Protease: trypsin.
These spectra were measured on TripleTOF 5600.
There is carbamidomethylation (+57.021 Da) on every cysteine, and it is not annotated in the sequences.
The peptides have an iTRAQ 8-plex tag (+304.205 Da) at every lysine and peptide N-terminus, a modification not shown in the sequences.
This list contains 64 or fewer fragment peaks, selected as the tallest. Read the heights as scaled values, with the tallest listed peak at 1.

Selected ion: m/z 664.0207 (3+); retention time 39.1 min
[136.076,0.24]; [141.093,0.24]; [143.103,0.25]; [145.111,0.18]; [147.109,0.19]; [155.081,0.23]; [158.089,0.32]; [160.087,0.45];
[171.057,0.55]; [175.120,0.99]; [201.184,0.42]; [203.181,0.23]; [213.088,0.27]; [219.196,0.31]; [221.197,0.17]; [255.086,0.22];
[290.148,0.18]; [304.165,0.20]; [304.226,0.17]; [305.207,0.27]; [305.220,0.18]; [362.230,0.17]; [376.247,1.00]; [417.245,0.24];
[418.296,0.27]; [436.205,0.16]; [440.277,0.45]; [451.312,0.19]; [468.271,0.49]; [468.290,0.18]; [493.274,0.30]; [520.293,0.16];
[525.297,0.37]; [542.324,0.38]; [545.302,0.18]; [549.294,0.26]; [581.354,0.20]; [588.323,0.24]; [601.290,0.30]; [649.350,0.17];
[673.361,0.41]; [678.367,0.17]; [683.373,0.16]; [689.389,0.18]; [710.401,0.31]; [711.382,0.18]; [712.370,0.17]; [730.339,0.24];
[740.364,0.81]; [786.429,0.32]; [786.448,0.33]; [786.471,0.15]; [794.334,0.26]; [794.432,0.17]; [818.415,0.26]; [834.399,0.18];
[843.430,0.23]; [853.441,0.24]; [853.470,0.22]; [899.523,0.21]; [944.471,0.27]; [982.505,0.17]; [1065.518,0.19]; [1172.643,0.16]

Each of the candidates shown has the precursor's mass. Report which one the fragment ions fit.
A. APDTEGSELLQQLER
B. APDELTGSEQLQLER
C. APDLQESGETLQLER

APDTEGSELLQQLER, choice A.

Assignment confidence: 0.90
Peak identities:
376.247 → b1
175.120 → y1
673.361 → y5
786.448 → y6
158.089 → y1-NH3
944.471 → b7-H2O
549.294 → y9-H2O 2+
818.415 → b5
417.245 → y3
588.323 → b3
899.523 → y7
304.165 → y2
689.389 → b4
545.302 → y4
1172.643 → y10